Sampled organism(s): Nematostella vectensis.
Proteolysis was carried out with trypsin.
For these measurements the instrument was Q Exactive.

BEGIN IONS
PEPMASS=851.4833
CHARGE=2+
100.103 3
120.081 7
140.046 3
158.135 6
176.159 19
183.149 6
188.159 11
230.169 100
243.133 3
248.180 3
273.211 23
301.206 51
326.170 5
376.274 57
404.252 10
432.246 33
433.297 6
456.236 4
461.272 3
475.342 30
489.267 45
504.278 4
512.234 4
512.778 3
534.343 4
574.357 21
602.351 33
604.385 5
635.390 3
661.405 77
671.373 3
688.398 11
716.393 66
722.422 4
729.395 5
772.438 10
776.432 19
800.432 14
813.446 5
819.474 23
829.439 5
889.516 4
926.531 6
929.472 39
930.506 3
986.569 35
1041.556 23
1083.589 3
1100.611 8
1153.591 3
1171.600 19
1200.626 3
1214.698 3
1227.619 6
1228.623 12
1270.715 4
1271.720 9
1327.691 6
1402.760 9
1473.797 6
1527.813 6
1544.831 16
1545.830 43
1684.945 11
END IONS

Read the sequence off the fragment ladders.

The precursor m/z of 851.4833 at charge 2+ translates to a neutral mass of 1700.952 Da.

The y-ion series, read from the C-terminus, with a start of 19.018 (water plus a proton):
y1 376.274: +357.256 = K(+229.16)
y2 475.342: +99.068 = V
y3 604.385: +129.043 = E
y4 661.405: +57.020 = G
y5 776.432: +115.027 = D
y6 889.516: +113.084 = L/I
y7 986.569: +97.053 = P
y8 1100.611: +114.042 = N
y10 1270.715: +170.104 = possibly A + V, or G + L/I
Last y -> MH+ (whole peptide): 431.24 = possibly A + M, or T + T, after taking off the terminal +229.16

b series read N-terminus first; origin at a proton (1.007):
b1 301.206: +300.199 = A with the terminal +229.16
b2 432.246: +131.040 = M
b3 489.267: +57.021 = G
b4 602.351: +113.084 = L/I
b5 716.393: +114.042 = N
b6 813.446: +97.053 = P
b7 926.531: +113.085 = L/I
b8 1041.556: +115.025 = D
b(n) 1227.619: +186.063 = possibly W, or A + D, or E + G
From the end of the b ladder to the whole peptide (MH+, less water): 456.33 = possibly K(+229.16) + V

This spectrum was matched to (tmt)-AMGLNPIDGEVK(tmt), which has a computed mass of 1700.954 Da. The masses do not tell L from I, so that choice is not read from the ladders.

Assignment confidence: 99%
Ion assignments: y1 +K(tmt) = 376.274 | y2 +V = 475.342 | y3 +E = 604.385 | y4 +G = 661.405 | y5 +D = 776.432 | y6 +I = 889.516 | y7 +P = 986.569 | y8 +N = 1100.611 | y10 +GL = 1270.715 | b1 +(tmt)-A = 301.206 | b2 +M = 432.246 | b3 +G = 489.267 | b4 +L = 602.351 | b5 +N = 716.393 | b6 +P = 813.446 | b7 +I = 926.531 | b8 +D = 1041.556 | b10 +GE = 1227.619 | y8-NH3 = 1083.589 | a1 = 273.211 | a2 = 404.252 | a3 = 461.272 | a4 = 574.357 | a5 = 688.398 | int. PID = 326.170 | int. PIDGE = 512.234 | whole tag = 230.169